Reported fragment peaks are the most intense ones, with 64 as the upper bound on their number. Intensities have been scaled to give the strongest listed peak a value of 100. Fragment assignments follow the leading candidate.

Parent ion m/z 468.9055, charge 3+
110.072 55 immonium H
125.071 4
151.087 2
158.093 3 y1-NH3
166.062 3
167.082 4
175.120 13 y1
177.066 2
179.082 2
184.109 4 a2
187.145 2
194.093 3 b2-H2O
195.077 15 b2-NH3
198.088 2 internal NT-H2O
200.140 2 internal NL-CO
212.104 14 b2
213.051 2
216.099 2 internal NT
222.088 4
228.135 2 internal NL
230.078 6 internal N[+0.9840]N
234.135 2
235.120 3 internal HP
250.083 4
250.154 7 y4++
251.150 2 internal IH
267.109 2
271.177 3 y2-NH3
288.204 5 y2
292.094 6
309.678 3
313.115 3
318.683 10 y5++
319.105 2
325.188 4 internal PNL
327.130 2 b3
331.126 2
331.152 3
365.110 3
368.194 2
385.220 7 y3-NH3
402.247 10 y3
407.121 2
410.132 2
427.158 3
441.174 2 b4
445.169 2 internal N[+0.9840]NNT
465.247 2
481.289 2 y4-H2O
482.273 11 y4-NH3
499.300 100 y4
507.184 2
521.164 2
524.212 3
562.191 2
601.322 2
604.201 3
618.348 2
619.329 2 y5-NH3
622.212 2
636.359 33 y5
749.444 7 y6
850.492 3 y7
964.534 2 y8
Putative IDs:
- NPN[+0.9840]NNTIHPNLR [70%]
- NPNN[+0.9840]NTIHPNLR [25%]
Positional isomers that this scan does not fully resolve.
Protein: Aminopeptidase N (Anpep, P97449); Location: 781-792; Observed mass: 1403.695 Da

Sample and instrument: organism=Mus musculus.